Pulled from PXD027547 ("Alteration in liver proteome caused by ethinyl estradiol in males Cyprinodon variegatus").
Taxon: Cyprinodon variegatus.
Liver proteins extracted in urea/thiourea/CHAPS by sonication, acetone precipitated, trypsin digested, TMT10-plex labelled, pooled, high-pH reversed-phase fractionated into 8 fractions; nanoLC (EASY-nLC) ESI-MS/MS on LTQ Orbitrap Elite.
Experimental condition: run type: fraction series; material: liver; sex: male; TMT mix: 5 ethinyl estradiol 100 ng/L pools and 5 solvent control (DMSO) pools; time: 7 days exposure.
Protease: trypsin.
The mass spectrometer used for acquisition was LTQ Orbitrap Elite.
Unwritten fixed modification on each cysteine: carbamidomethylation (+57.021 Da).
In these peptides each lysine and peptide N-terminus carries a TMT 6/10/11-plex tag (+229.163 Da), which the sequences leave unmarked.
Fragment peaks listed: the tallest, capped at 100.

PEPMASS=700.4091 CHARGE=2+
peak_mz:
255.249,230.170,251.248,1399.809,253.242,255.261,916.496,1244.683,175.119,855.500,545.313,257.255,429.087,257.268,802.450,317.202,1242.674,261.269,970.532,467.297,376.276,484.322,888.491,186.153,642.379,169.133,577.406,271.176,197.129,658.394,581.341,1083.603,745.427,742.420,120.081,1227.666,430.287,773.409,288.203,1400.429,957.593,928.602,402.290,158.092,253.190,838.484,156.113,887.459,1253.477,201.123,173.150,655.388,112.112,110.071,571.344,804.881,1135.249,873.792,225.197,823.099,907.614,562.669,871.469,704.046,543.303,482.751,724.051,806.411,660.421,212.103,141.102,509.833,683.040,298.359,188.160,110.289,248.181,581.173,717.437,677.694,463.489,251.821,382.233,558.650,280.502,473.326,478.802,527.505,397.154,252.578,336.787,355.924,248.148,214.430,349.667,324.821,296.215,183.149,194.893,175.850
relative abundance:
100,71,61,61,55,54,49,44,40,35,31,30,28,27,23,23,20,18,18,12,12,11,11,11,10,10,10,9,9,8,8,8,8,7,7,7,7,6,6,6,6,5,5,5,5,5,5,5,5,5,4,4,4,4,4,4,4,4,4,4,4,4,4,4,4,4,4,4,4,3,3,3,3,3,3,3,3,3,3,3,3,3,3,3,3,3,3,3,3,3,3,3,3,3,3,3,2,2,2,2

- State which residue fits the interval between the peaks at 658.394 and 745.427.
  The residue mass of serine (S) is 87.032, which matches the gap of 87.033.

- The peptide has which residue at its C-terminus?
  R, that is, arginine.

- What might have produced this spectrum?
  SIDLSGNPVLR
Confidence: confident, 99%

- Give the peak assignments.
  158.092 is y1-NH3 | 175.119 is y1 | 230.170 is intact tag | 271.176 is y2-NH3 | 288.203 is y2 | 317.202 is b1 | 402.290 is a2 | 430.287 is b2 | 467.297 is y4-NH3 | 484.322 is y4 | 545.313 is b3 | 581.341 is y5-NH3 | 655.388 is y6 | 658.394 is b4 | 717.437 is a5 | 742.420 is y7 | 745.427 is b5 | 802.450 is b6 | 838.484 is y8-NH3 | 855.500 is y8 | 916.496 is b7 | 970.532 is y9 | 1083.603 is y10 | 1399.809 is parent

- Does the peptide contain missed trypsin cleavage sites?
  None.

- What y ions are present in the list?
  y1, y2, y4, y6, y7, y8, y9 and y10.